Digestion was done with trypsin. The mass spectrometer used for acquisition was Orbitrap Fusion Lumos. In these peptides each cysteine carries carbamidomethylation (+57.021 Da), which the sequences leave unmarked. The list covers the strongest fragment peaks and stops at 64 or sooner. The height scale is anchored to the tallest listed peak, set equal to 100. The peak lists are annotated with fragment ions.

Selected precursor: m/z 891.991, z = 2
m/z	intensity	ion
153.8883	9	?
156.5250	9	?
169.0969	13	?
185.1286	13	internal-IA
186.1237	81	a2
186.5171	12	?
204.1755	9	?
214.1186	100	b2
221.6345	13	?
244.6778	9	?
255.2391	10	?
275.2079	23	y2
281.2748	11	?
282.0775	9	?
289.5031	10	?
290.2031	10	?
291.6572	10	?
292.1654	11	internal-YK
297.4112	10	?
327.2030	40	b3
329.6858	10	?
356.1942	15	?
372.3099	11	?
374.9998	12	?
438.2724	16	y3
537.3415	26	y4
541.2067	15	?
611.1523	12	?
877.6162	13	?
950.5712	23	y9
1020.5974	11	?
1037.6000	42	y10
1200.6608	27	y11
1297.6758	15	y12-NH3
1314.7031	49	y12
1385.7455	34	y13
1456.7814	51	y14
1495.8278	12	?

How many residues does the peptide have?
Peptide length = 17 residues.

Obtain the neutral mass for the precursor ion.
With 1.00728 as the proton mass, (m/z − 1.00728) × 2 = 1781.967 Da.

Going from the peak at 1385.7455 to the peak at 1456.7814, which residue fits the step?
Spacing 71.0359 -> alanine (A), residue mass 71.0371.

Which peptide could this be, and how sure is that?
NVIAANYSGGSIVVYKK
Estimated confidence: 99%

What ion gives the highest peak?
The signal at m/z 214.1186 corresponds to b2, namely the first 2 residues (NV), charge 1+.

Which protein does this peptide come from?
6-phosphogluconolactonase (Fjoh_2451, A5FH49), residues 121 to 137.

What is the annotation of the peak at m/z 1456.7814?
At m/z 1456.7814: y14, corresponding to the last 14 residues (AANYSGGSIVVYKK), charge 1+.